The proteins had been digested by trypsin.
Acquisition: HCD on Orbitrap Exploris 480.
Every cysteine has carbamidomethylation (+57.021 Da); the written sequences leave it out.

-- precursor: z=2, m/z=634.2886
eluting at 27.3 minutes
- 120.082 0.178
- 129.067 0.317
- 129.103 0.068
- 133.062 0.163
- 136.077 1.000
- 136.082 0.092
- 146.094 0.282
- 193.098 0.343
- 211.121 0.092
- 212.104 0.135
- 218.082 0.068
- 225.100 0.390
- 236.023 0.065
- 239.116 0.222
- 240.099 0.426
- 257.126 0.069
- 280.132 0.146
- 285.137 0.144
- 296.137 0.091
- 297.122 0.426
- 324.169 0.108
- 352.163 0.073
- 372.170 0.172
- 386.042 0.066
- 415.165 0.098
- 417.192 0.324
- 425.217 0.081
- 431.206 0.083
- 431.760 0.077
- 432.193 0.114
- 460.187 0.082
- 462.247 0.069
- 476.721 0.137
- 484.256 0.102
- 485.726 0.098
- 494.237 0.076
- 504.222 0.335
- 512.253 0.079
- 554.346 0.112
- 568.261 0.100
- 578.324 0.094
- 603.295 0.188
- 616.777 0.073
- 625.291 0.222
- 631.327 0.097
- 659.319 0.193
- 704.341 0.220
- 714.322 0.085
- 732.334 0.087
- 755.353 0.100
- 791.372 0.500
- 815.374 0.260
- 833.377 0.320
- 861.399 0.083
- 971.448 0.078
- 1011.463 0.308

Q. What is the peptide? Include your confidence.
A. QQGYSTVSHFN
Assignment confidence: secure

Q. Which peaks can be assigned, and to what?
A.
* 120.082 = immonium F
* 133.062 = y1+
* 136.077 = immonium Y
* 225.100 = int SH
* 239.116 = b2-H2O+
* 240.099 = b2-NH3+
* 257.126 = b2+
* 280.132 = y2+
* 285.137 = int HF
* 296.137 = b3-H2O+
* 297.122 = b3-NH3+
* 324.169 = int VSH
* 372.170 = int SHF
* 417.192 = y3+
* 425.217 = int TVSH
* 460.187 = b4-NH3+
* 485.726 = b9-H2O++
* 504.222 = y4+
* 568.261 = b10++
* 603.295 = y5+
* 625.291 = precursor-H2O++
* 704.341 = y6+
* 791.372 = y7+
* 833.377 = b8-H2O+
* 1011.463 = y9+

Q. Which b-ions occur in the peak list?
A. b2 and b10.

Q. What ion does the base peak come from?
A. m/z 136.077 = immonium Y; the immonium ion of tyrosine.

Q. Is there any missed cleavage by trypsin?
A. None present.

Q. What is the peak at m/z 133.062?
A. At m/z 133.062 the ion is y1+, which denotes the last residue (N), charge 1+.